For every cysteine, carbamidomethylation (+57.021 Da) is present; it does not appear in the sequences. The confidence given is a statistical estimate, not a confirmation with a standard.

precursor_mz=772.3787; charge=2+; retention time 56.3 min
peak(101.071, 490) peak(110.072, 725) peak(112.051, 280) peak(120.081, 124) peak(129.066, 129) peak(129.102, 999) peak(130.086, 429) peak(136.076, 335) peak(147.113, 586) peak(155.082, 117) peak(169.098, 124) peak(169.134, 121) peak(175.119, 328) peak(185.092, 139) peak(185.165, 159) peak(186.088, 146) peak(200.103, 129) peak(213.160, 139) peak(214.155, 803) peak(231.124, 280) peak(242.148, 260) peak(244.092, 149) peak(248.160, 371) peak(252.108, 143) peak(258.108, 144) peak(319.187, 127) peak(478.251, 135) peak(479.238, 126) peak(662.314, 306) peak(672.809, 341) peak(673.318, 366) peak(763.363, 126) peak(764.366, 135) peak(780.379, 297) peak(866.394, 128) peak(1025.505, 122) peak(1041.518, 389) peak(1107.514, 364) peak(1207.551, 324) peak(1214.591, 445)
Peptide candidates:
- AKHNVQEGW[+15.9949]TETK | 0.70
Precursor neutral mass: 1542.743 Da
Ions assigned:
imm. Q 101.07
imm. H 110.07
y1-18 129.10
y1-17 130.09
y1 147.11
y2 248.16
b3-18 319.19
y4 478.25
int. HNVQ 479.24
y5-18 662.31
y11(2+) 672.81
parent-18(2+) 763.36
y7 866.39
y10 1207.55

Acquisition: Material from Chlorella vulgaris was analysed. Sample details: material: whole cells; treatment: spark discharge; extract: pellet; time: directly processed. Proteins were proteolysed with trypsin. Peptides were fragmented with HCD and the spectra were recorded on Q Exactive.